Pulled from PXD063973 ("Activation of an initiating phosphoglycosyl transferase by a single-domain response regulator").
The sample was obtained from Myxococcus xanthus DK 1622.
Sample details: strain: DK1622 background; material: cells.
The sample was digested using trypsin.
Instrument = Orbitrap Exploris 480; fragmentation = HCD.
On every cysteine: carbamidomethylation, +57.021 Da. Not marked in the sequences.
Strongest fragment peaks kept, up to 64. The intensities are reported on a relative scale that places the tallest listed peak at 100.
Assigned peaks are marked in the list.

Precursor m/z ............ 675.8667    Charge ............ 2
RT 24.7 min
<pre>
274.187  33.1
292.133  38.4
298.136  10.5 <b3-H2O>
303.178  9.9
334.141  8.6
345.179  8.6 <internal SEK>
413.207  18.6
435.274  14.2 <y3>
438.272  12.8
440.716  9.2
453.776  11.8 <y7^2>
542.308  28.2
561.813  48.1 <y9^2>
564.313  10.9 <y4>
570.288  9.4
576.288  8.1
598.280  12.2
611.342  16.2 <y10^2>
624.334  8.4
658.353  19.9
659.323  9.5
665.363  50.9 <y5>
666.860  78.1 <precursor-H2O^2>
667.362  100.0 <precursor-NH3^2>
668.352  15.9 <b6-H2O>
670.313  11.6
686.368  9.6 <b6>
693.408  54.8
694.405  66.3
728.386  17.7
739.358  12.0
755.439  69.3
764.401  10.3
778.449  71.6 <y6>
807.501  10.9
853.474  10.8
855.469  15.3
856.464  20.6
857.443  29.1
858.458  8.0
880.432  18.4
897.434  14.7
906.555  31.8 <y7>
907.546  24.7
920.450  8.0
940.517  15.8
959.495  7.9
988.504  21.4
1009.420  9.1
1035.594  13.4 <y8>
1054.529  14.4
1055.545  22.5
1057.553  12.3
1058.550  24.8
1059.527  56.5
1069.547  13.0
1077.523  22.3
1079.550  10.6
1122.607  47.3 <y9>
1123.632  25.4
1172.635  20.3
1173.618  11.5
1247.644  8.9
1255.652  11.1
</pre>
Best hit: EVSEKLTEFLR (prob. 0.99)
Theoretical neutral mass: 1349.7191 Da
Precursor error: -0.2 ppm
From protein: Conserved domain protein (MXAN_6460, Q1CYE0)
Organism: Myxococcus xanthus
Measured neutral mass: 1349.719 Da
Order taken from the database: F9-R11